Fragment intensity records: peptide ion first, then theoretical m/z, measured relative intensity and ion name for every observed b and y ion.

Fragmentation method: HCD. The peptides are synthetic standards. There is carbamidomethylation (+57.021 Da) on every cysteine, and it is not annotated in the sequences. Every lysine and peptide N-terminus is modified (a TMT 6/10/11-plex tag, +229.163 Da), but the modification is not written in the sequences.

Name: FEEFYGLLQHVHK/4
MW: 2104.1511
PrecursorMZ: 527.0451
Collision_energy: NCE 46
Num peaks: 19
257.171 8 y2++
306.705 3 y3++
375.235 12 y4++
376.276 52 y1
377.239 27 b1
439.264 2 y5++
495.806 5 y6++
506.281 66 b2
513.335 95 y2
552.348 2 y7++
580.859 8 y8++
612.403 34 y3
635.324 100 b3
662.390 1 y9++
749.462 12 y4
782.392 26 b4
877.521 2 y5
945.456 2 b5
1002.477 4 b6

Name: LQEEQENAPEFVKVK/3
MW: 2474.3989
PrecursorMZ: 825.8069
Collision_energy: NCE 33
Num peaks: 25
343.254 38 b1
376.276 69 y1
416.805 18 y3++
466.339 10 y4++
471.313 19 b2
475.344 25 y2
539.873 43 y5++
600.355 28 b3
652.921 100 y7++
688.439 33 y8++
729.398 30 b4
745.461 25 y9++
809.982 11 y10++
832.602 25 y3
857.457 22 b5
874.011 19 y11++
931.670 10 y4
938.533 13 y12++
986.499 26 b6
1001.038 28 b13++
1050.573 17 b14++
1067.083 17 y14++
1100.542 18 b7
1171.579 45 b8
1304.834 30 y7

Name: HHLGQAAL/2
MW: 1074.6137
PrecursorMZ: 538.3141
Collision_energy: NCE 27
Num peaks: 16
132.102 1 y1
203.139 2 y2
274.176 2 y3
337.700 4 b4++
367.229 6 b1
401.730 50 b5++
402.235 21 y4
437.248 100 b6++
472.767 82 b7++
504.288 14 b2
572.340 2 y6
617.372 11 b3
674.394 6 b4
709.399 2 y7
802.452 4 b5
873.489 2 b6

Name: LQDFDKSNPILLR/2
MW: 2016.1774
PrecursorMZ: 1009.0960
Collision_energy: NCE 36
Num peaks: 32
175.119 62 y1
288.203 9 y2
343.254 44 b1
401.287 14 y3
471.313 27 b2
514.371 9 y4
585.382 93 y8++
586.340 72 b3
611.424 42 y5
646.866 5 b7++
703.888 50 b8++
716.430 56 y10++
725.467 10 y6
733.408 8 b4
752.414 29 b9++
773.943 7 y11++
808.956 45 b10++
812.499 19 y7
837.972 14 y12++
848.435 78 b5
865.498 53 b11++
922.040 27 b12++
1169.757 100 y8
1205.693 8 b6
1284.784 8 y9
1292.725 9 b7
1406.768 18 b8
1431.852 53 y10
1546.879 16 y11
1674.938 12 y12
1729.989 6 b11
1843.073 15 b12

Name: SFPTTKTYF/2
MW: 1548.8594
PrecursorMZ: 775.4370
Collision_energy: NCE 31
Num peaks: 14
317.202 37 b1
464.271 58 b2
543.805 4 y7++
560.842 24 b6++
611.366 39 b7++
617.339 4 y8++
662.371 7 b4
692.897 51 b8++
763.419 9 b5
787.455 14 y4
888.503 12 y5
989.551 10 y6
1086.603 100 y7
1233.672 30 y8